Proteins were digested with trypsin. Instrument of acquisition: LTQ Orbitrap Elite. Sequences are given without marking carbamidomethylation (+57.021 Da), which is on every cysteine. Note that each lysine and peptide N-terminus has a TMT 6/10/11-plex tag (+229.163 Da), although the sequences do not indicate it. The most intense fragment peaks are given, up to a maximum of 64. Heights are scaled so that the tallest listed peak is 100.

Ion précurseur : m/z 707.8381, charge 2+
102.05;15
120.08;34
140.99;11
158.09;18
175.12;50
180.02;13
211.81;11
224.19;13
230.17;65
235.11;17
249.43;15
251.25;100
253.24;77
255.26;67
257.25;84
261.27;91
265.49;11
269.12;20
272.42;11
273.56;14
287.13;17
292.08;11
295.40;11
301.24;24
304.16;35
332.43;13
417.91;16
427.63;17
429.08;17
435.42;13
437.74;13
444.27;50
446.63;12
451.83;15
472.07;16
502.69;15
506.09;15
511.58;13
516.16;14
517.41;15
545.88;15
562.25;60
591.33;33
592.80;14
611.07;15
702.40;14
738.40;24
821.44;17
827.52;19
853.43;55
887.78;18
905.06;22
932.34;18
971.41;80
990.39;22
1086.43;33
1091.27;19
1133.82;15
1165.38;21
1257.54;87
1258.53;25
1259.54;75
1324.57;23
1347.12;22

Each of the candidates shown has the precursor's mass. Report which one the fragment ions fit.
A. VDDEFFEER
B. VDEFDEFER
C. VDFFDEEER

C.

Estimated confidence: 0.99
Ion assignments:
* 175.12 = y1
* 304.16 = y2
* 562.25 = y4
* 971.41 = y7
* 1086.43 = y8
* 444.27 = b2
* 591.33 = b3
* 738.40 = b4
* 853.43 = b5
* 158.09 = y1-NH3
* 287.13 = y2-NH3
* 301.24 = a1
* 102.05 = immonium E
* 120.08 = immonium F
* 230.17 = cleaved tag